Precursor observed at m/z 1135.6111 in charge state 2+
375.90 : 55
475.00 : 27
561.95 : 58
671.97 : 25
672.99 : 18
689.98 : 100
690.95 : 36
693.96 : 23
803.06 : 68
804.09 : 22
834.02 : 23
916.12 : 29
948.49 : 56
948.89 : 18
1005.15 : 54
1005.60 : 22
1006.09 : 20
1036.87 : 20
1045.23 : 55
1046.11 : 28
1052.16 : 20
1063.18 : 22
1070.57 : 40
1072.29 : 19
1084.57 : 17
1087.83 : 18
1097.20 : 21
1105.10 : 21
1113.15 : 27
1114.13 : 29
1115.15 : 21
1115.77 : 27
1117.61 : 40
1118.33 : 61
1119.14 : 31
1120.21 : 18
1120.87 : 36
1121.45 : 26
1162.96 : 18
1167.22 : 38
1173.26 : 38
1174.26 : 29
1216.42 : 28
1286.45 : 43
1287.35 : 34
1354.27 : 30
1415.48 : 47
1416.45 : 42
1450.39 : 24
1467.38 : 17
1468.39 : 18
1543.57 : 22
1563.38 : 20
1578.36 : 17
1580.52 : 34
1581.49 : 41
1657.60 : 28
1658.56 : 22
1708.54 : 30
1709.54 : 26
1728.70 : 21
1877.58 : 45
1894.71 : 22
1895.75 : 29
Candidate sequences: {"GQVEQANQELQELIQSVK[TMT6plex]": 0.99}
Mods: a TMT 6/10/11-plex tag on K18 | Molecular formula: C94[13C]4H165N26[15N]O34 | Precursor error: -1.8 ppm | Explained intensity: 59% | Source protein: Laminin subunit beta-2 (LAMB2, P55268) | Organism: Homo sapiens | Order not shown by the fragments: G1-Q5
Peak assignments:
- 375.90: y1
- 475.00: y2
- 561.95: y3
- 671.97: y4-H2O
- 689.98: y4
- 690.95: y4+i
- 803.06: y5
- 804.09: y5+i
- 916.12: y6
- 1045.23: y7
- 1046.11: y7+i
- 1097.20: b10
- 1173.26: y8
- 1174.26: y8+i
- 1286.45: y9
- 1287.35: y9+i
- 1354.27: b12
- 1415.48: y10
- 1416.45: y10+i
- 1450.39: b13-NH3
- 1467.38: b13
- 1468.39: b13+i
- 1543.57: y11
- 1563.38: b14-NH3
- 1580.52: b14
- 1581.49: b14+i
- 1657.60: y12
- 1658.56: y12+i
- 1708.54: b15
- 1709.54: b15+i
- 1728.70: y13
- 1877.58: b17-NH3
- 1894.71: b17
- 1895.75: b17+i

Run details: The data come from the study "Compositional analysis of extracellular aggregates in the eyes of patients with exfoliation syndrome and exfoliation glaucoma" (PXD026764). The sample was sourced from Homo sapiens. Sample details: material: lens capsule; fraction: 23% acetonitrile elution step. Proteolysis was carried out with trypsin. Recorded with CID fragmentation (instrument: Orbitrap Fusion). The fragment scans are low resolution (about ±0.5 m/z).